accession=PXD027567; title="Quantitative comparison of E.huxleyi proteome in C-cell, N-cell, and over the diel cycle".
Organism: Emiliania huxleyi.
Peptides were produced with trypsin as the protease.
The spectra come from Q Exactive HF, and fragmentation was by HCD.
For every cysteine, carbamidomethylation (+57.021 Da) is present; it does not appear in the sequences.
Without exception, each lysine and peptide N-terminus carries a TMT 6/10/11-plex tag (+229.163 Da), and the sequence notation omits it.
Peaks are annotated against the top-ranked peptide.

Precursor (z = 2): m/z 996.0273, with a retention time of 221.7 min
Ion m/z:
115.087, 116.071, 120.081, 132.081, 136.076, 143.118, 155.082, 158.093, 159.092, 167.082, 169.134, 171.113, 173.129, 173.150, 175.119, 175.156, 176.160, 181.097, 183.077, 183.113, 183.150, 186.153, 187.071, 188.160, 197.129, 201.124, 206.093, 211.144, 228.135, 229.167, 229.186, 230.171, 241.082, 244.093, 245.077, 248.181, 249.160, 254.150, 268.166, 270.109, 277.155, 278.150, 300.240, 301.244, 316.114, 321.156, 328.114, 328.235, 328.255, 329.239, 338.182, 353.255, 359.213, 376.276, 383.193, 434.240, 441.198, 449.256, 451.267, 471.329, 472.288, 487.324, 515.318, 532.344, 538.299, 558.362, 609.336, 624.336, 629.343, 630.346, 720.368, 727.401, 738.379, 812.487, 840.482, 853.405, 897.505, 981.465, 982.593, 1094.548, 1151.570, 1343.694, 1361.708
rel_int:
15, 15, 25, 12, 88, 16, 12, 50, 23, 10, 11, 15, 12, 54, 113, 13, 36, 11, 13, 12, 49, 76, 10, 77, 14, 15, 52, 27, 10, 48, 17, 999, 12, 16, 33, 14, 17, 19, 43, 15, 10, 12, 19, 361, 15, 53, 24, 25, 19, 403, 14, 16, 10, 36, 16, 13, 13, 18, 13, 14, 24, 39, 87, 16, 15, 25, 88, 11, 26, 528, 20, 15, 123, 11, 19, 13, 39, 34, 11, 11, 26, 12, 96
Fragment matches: intact tag 230.171, b(3) 630.346, b(1) 329.239, a(1) 301.244, y(6) 738.379, y(1) 175.119, y(13) 1361.708, Imm-Y 136.076, y(5) 609.336, b(2) 515.318, y(2)-NH3 321.156, y(1)-NH3 158.093, internal PL-CO 183.150, internal PLG 268.166, a(2) 487.324, b(6) 897.505, y(9) 981.465, internal DE 245.077, internal PL 211.144, y(11) 1151.570, Imm-W 159.092, y(6)-H2O 720.368, b(5) 840.482, internal LY-CO 249.160, internal DPLG 383.193, internal GAD 244.093, internal LG-CO 143.118, internal ADE 316.114, b(4) 727.401, y(4) 538.299, internal LG 171.113, internal SL 201.124, y(2) 338.182, y(7) 853.405, y(3) 451.267, y(3)-NH3 434.240, internal SL-CO 173.129, internal SL-H2O 183.113, y(13)-H2O 1343.694, y(10) 1094.548, a(5) 812.487, internal GLG 228.135, internal AD 187.071, internal LY 277.155
Plausible peptides:
  VWDPLGLGADEASLYR [99%]
Modified residues: only the fixed ones | Elemental formula: C88[13C]4H140N21[15N]O27 | Calculated monoisotopic mass: 1990.0363 Da | Bond coverage: 14 of 15 | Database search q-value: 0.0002 | Order taken from the database: G8-A9